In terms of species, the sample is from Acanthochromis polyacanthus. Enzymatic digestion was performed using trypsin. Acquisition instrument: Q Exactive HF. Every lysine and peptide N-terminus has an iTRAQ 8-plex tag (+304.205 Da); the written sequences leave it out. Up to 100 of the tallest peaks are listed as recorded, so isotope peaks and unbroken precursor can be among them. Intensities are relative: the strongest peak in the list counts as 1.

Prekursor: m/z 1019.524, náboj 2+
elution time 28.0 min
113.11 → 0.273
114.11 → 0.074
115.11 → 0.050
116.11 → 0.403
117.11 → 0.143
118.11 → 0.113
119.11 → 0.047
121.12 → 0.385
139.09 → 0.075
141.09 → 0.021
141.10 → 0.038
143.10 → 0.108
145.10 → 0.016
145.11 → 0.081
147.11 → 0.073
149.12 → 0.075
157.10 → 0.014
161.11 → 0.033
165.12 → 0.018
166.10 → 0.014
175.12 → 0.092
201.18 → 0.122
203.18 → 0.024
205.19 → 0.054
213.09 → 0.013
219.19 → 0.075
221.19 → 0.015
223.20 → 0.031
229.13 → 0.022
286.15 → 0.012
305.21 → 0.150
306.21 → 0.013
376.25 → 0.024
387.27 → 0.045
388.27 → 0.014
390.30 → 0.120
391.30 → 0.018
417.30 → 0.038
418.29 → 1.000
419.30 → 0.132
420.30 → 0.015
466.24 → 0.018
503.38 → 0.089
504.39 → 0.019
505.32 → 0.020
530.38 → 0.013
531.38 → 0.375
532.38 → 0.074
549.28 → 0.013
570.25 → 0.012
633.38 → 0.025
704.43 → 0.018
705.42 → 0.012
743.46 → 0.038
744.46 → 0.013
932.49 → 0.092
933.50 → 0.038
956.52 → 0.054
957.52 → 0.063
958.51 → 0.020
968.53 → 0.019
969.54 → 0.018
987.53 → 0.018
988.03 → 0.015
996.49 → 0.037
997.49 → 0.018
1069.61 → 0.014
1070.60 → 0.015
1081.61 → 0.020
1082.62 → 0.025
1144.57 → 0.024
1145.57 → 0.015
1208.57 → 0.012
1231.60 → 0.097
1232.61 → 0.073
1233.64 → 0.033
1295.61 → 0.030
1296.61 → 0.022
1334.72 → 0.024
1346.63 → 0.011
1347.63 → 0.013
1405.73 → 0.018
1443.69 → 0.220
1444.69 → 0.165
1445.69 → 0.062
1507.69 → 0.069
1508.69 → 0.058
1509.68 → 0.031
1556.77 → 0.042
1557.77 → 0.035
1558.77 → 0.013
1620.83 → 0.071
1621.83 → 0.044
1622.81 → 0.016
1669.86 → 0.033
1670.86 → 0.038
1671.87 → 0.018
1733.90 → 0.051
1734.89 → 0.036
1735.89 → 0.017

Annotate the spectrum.
- reporter ion, 113.11
- reporter ion, 114.11
- reporter ion, 115.11
- reporter ion, 116.11
- reporter ion, 117.11
- reporter ion, 118.11
- reporter ion, 119.11
- reporter ion, 121.12
- y1, 175.12
- int PD, 213.09
- y2-17, 286.15
- a1, 390.30
- a1 iso1, 391.30
- b1, 418.29
- b1 iso1, 419.30
- b1 iso2, 420.30
- y3, 466.24
- a2, 503.38
- a2 iso1, 504.39
- b2, 531.38
- b2 iso1, 532.38
- y4-64, 549.28
- b4, 743.46
- b4 iso1, 744.46
- y8-64, 932.49
- y8-64 iso1, 933.50
- precursor-64^2+, 987.53
- precursor-64^2+ iso1, 988.03
- y8, 996.49
- y8 iso1, 997.49
- y10-64, 1144.57
- y10-64 iso1, 1145.57
- y10, 1208.57
- y11-64, 1231.60
- y11-64 iso1, 1232.61
- y11, 1295.61
- y11 iso1, 1296.61
- y12-64, 1346.63
- y12-64 iso1, 1347.63
- y13-64, 1443.69
- y13-64 iso1, 1444.69
- y13-64 iso2, 1445.69
- y13, 1507.69
- y13 iso1, 1508.69
- y13 iso2, 1509.68
- y14-64, 1556.77
- y14-64 iso1, 1557.77
- y14-64 iso2, 1558.77

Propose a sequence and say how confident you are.
LIPDSPDAQALM[+15.9949]YQR 90%

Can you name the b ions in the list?
b1, b2 and b4.